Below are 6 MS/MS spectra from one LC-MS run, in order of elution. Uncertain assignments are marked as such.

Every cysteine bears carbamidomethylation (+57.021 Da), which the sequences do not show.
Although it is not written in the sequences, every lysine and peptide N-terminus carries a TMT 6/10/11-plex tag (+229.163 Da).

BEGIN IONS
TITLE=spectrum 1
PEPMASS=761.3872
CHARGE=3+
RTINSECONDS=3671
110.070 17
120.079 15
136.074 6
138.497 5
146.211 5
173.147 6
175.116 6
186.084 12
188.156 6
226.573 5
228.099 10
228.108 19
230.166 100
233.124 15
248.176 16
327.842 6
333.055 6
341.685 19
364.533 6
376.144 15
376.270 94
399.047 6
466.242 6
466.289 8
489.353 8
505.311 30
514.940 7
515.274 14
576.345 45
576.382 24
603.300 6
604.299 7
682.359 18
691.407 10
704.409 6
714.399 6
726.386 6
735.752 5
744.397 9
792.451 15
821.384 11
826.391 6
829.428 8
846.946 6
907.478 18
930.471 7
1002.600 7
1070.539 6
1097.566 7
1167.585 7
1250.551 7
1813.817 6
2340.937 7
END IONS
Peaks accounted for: no ion series assigned
ID: not identified

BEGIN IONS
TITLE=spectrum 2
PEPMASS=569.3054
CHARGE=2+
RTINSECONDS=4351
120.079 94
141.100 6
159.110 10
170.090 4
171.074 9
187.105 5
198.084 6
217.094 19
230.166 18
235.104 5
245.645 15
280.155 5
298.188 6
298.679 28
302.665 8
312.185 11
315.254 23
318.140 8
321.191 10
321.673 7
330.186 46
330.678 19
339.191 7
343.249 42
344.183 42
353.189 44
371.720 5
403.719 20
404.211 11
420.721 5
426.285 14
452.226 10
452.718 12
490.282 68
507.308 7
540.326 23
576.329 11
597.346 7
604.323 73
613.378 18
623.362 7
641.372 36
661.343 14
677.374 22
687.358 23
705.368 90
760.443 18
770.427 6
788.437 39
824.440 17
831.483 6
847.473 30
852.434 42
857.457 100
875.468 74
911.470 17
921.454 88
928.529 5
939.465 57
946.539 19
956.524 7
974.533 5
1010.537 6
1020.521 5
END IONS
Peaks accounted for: no ion series assigned
ID: no peptide assigned

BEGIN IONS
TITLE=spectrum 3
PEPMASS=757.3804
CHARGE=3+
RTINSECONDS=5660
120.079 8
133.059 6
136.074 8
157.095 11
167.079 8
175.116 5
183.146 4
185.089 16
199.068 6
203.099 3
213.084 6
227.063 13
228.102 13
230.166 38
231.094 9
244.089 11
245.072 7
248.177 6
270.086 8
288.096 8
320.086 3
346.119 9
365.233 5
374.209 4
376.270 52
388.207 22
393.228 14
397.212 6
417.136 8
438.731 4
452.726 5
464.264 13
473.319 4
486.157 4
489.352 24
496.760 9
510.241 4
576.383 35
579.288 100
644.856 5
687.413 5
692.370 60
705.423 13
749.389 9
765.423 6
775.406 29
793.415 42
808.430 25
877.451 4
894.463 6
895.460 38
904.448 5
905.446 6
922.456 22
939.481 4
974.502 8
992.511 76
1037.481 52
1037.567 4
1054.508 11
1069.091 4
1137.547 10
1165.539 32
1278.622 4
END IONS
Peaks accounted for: no ion series assigned
ID: unidentified

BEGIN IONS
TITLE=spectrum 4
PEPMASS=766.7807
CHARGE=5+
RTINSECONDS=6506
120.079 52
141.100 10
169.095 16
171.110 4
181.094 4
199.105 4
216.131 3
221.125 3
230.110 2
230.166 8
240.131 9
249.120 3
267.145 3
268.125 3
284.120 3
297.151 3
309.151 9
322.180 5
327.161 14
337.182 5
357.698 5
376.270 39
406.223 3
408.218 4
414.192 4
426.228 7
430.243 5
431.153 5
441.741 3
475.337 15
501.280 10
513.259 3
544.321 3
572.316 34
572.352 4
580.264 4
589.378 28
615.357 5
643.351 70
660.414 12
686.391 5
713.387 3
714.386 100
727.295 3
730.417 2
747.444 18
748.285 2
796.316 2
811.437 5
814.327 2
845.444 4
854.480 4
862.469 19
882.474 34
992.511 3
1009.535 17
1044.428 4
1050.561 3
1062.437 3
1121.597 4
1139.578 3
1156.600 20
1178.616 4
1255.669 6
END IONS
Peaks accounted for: y1+ at 376.27, y5+ at 811.44, y5++ at 406.22, b2+ at 430.24, b5+ at 714.39, b9+ at 1156.60, b9-NH3+ at 1139.58, a5+ at 686.39, intact tag at 230.17
ID: EAGNINQSLMTLRTCMEVLRENQTYGTNK, probability 60%; else something unlisted, probability 40%

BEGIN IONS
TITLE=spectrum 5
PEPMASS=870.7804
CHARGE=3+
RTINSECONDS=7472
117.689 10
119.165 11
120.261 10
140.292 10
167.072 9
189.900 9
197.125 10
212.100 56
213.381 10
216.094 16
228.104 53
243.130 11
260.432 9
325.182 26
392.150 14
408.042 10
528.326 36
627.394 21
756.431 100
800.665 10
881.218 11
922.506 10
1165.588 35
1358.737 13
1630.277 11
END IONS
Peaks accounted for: no ion series assigned
ID: no peptide assigned

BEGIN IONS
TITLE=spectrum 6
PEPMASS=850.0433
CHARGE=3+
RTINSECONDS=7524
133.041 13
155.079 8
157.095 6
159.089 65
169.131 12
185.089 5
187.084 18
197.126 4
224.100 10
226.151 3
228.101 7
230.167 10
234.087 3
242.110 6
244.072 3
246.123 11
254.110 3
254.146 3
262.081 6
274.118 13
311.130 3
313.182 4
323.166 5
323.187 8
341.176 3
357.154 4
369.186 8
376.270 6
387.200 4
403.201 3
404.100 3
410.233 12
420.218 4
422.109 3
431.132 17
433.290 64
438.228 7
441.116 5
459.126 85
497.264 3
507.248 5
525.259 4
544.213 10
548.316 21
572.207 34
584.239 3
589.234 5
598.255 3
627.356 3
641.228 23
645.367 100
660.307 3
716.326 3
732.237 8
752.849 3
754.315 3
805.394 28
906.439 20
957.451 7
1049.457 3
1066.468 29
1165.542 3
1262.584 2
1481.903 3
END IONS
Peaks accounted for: no ion series assigned
ID: no peptide assigned

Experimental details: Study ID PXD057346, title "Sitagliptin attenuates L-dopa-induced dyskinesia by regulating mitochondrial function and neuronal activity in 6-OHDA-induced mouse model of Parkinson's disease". The sample is from Mus musculus. Striatal proteins digested on S-Trap with trypsin/LysC, TMT 11-plex labelled, pooled, high-pH reversed-phase fractionated into 24 fractions; nanoLC on C18 with Orbitrap Exploris 240 plus FAIMS Pro (CV -45/-60), HCD MS/MS. Conditions of this sample: run type: fraction series; material: striatum; mixed conditions: vehicle + L-dopa and sitagliptin + L-dopa; fraction: fraction 05. Protein cleavage by trypsin. The mass spectrometer used was Orbitrap Exploris 240, with HCD as the fragmentation method.